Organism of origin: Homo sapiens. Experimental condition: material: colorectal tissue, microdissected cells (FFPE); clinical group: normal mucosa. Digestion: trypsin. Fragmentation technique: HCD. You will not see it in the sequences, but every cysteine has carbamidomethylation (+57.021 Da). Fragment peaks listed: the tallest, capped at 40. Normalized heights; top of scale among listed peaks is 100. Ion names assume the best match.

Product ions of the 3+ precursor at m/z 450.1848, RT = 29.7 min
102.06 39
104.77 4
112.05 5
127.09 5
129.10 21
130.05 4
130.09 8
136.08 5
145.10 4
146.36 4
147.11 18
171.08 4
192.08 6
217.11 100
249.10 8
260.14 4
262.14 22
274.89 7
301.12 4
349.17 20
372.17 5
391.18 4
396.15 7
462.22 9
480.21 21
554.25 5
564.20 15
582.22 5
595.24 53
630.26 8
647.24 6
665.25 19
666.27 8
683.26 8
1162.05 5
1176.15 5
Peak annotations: 147.11 y1 | 262.14 y2 | 349.17 y3 | 480.21 y4 | 595.24 y5 | 666.27 y6 | 396.15 b3 | 582.22 b5 | 683.26 b6 | 129.10 y1-18 | 130.09 y1-17 | 249.10 b2-18 | 564.20 b5-18 | 665.25 b6-18 | 102.06 a1
Putative peptide: EHEADTAN[Deamidated]MSDK, 99%
Mass error: +5.7 ppm; Matched intensity: 57%; Bonds covered: 8 of 11; Precursor neutral mass: 1347.533 Da; Stretches of unproven order: E1-E3, A4-D5